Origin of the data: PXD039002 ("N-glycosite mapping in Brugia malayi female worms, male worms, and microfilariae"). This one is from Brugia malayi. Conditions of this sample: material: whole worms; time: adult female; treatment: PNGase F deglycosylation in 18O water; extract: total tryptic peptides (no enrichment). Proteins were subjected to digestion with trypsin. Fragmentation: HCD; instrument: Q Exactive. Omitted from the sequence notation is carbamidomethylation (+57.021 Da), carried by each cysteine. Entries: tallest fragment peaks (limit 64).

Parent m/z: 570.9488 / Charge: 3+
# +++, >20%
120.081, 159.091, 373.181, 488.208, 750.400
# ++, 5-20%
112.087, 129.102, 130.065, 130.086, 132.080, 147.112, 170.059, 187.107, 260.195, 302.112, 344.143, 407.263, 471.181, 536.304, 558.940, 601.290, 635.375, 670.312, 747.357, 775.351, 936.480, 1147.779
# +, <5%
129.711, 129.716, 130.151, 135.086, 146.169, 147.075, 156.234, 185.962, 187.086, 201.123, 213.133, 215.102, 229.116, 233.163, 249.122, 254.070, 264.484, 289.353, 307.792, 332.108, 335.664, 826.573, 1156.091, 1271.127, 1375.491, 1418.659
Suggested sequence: RTDDISSWDVEFLK, probability 0.99
Modifications: none
Formula: C76H115N19O26
Monoisotopic mass: 1709.8261 Da
Bonds covered: 10 of 13
Interpreted peaks: y1 +K at 147.112, y2 +L at 260.195, y3 +F at 407.263, y4 +E at 536.304, y5 +V at 635.375, y6 +D at 750.400, y7 +W at 936.480, b3 +RTD at 373.181, b4 +D at 488.208, b5 +I at 601.290, b7 +SS at 775.351, y1-H2O at 129.102, y1-NH3 at 130.086, b4-NH3 at 471.181, b6-H2O at 670.312, b6-H2O++ at 335.664, a7 at 747.357, int. DV-CO at 187.107, int. IS at 201.123, int. DV at 215.102, int. DI at 229.116, int. WD at 302.112, int. TDD at 332.108, int. DDI at 344.143, imm(R-NH3) at 112.087, imm(F) at 120.081, imm(W) at 159.091